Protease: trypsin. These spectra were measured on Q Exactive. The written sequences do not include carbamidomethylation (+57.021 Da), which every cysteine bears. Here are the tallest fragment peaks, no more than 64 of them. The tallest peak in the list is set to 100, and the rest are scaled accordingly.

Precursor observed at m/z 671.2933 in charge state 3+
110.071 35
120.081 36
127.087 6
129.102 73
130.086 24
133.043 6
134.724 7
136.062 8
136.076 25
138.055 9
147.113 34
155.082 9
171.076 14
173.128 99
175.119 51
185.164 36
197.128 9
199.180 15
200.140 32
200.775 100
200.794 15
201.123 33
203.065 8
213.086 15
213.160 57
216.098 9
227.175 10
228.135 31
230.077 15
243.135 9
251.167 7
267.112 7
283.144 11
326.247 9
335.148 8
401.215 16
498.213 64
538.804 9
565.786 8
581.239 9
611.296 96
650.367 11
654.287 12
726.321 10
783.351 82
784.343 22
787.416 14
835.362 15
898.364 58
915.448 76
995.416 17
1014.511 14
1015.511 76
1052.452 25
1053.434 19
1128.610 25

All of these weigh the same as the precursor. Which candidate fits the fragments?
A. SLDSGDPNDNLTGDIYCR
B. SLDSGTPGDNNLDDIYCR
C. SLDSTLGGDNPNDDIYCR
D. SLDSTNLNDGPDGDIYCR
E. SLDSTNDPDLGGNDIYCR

Option D. Matching the b and y ions to the spectrum gives 7 for A, 6 for B, 7 for C, 10 for D and 6 for E.

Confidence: 99%
Fragment assignments: y1 175.119; y2 335.148; y3 498.213; y4 611.296; y5 726.321; y6 783.351; y7 898.364; y8 995.416; y9 1052.452; b2 201.123; a2 173.128; C(cam) immonium 133.043; Y immonium 136.076